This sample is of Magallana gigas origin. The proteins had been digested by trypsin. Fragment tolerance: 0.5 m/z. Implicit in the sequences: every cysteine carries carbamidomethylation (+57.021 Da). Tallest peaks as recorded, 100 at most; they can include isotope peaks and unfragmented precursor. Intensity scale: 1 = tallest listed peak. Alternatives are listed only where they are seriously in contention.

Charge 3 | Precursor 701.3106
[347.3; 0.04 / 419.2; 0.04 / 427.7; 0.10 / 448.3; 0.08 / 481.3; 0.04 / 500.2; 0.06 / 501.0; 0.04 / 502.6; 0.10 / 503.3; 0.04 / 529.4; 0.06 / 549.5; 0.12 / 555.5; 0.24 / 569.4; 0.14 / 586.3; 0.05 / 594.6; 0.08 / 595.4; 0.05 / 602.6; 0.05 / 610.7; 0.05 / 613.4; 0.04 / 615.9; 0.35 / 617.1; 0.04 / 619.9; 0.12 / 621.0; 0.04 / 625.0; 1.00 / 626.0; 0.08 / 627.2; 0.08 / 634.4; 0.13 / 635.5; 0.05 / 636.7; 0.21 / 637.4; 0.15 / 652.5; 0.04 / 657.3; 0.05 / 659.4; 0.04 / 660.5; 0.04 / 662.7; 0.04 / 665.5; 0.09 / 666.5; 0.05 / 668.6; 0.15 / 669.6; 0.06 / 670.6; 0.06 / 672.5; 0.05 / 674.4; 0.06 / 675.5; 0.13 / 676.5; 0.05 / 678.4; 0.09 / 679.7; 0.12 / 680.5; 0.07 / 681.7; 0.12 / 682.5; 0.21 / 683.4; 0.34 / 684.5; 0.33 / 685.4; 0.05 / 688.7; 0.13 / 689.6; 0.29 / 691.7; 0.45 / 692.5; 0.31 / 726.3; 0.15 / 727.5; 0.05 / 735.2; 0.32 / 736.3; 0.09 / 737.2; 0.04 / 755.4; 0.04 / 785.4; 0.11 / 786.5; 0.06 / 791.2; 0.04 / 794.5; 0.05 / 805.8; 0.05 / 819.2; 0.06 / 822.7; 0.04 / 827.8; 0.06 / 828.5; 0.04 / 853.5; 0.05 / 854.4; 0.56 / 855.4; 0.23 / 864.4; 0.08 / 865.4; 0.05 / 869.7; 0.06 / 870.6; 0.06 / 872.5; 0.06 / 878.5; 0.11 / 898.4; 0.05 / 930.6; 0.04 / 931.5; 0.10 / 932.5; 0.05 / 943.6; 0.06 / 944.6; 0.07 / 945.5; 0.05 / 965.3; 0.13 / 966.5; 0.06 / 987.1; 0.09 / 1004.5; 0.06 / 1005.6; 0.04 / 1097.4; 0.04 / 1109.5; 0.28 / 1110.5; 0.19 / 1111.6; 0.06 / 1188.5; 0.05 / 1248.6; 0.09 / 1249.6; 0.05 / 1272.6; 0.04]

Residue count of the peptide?
It contains 18 residues.

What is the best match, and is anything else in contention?
#1 VM(+15.99)HQDVQPGETETWTGDR (prob. 0.99)

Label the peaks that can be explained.
ion	m/z
y3	347.3
b7²⁺	427.7
y4	448.3
b10²⁺	569.4
y11-H2O²⁺	615.9
b11²⁺	619.9
y11²⁺	625.0
b5	627.2
y5	634.4
y5 13C	635.5
y17³⁺	668.6
b12-H2O²⁺	675.5
y12²⁺	688.7
b6	726.3
y6	735.2
y6 13C	736.3
b14²⁺	827.8
b7	854.4
b7 13C	855.4
y7	864.4
y7 13C	865.4
b15²⁺	878.5
y8	965.3
y11	1248.6
y11 13C	1249.6

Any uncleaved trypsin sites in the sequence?
No.

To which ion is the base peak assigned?
m/z: 625.0 | Ion: y11²⁺ | Description: the last 11 residues (PGETETWTGDR), charge 2+

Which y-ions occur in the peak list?
y3, y4, y5, y6, y7, y8, y11, y12 and y17.